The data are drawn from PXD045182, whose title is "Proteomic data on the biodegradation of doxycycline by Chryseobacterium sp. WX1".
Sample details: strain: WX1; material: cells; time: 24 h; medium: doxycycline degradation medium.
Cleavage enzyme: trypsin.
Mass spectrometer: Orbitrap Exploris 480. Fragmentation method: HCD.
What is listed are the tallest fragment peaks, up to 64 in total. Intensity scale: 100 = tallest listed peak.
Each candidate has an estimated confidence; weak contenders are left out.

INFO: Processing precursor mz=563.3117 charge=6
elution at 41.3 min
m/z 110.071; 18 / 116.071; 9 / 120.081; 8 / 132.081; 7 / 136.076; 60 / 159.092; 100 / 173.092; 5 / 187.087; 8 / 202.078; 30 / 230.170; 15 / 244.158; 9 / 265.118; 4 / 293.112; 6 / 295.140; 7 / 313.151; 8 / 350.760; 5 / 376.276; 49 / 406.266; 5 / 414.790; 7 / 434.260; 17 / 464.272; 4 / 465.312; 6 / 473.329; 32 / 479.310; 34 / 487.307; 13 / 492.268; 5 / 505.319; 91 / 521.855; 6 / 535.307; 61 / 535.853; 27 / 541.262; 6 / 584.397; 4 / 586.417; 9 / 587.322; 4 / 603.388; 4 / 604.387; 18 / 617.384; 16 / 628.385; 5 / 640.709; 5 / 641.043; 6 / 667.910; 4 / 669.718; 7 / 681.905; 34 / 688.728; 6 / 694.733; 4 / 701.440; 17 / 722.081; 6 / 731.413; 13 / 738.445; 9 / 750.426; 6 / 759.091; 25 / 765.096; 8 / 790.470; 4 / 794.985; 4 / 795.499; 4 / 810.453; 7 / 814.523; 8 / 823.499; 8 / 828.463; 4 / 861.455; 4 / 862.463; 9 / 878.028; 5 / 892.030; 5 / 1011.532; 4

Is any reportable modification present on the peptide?
Yes, this peptide carries a TMT 6/10/11-plex tag on the N-terminus, a TMT 6/10/11-plex tag on K2 and a TMT 6/10/11-plex tag on K22.

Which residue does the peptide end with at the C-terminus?
Lysine, written K.

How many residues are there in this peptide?
Peptide length = 22 residues.

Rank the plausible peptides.
[+229.1629]-LK[+229.1629]QELYEIIGHHSGQTYEWVEK[+229.1629] 0.99

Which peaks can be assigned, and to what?
376.276: y1 +K[+229.1629], 505.319: y2 +E, 604.387: y3 +V, 790.470: y4 +W, 1011.532: y21³⁺, 350.760: b2²⁺ +[+229.1629]-LK[+229.1629], 414.790: b3²⁺ +Q, 479.310: b4²⁺ +E, 535.853: b5²⁺ +L, 617.384: b6²⁺ +Y, 681.905: b7²⁺ +E, 738.445: b8²⁺ +I, 794.985: b9²⁺ +I, 823.499: b10²⁺ +G, 892.030: b11²⁺ +H, 640.709: b12³⁺ +H, 669.718: b13³⁺ +S, 688.728: b14³⁺ +G, 731.413: b15³⁺ +Q, 765.096: b16³⁺ +T, 862.463: b18³⁺ +YE, 487.307: y2-H2O, 244.158: y2-H2O²⁺, 265.118: internal-TY, 293.112: internal-YE, 110.071: H immonium, 136.076: Y immonium, 159.092: W immonium, 230.170: cleaved tag, 641.043: b12³⁺ isotope